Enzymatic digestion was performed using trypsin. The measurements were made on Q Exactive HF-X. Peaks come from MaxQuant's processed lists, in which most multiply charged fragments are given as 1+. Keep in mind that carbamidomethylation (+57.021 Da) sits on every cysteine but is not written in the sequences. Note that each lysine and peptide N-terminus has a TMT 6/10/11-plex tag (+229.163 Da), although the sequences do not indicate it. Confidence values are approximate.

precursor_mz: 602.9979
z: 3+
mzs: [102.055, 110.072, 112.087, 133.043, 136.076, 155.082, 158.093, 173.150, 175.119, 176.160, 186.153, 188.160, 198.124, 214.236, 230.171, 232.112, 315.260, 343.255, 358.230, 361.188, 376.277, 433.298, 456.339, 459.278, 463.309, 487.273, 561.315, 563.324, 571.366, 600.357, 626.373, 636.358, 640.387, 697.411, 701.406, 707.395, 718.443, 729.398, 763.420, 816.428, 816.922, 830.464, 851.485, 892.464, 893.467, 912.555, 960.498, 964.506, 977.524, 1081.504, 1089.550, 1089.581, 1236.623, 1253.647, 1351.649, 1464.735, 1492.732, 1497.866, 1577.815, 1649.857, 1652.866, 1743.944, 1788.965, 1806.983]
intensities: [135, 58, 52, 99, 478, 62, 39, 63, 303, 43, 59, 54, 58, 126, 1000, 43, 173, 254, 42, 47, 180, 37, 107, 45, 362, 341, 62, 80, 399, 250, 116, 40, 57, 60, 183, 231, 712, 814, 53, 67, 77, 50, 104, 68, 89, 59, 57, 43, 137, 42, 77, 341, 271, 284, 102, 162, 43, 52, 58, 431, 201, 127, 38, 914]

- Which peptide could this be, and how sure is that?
  IIDCVGSDGKER
Conf.: 0.99

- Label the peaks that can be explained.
  cleaved tag 230.17
prec 1806.98
y4 718.44
b3 571.37
y1 175.12
y9 1236.62
b1 343.26
a1 315.26
y11 1464.74
y7 977.52
immonium E 102.06
b2 456.34
y10 1351.65
immonium C(cam) 133.04
b8 1089.55
y7-NH3 960.50
immonium R-NH3 112.09
b5 830.46
y1-NH3 158.09

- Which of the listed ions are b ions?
  b1, b2, b3, b5 and b8.